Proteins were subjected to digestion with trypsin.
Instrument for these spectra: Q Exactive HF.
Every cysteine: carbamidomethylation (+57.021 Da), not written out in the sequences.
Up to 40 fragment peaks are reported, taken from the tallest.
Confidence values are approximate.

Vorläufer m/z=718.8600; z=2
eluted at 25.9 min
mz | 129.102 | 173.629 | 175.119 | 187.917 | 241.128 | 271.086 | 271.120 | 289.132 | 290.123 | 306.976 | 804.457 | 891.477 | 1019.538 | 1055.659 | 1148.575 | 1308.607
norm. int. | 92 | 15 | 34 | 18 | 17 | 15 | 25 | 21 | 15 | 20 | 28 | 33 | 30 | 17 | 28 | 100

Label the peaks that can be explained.
mz,ion
175.119,y1
271.120,b2-H2O
289.132,b2
804.457,y8
891.477,y9
1019.538,y10
1148.575,y11
1308.607,y12

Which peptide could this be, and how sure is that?
KCEQSTSATLGVR
Match confidence: 99%
Alternatives: -

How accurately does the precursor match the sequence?
Calculated m/z: 718.8617; error: -2.4 ppm.

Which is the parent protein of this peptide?
Inositol hexakisphosphate kinase 1 (IP6K1, Q92551), residues 247 to 259.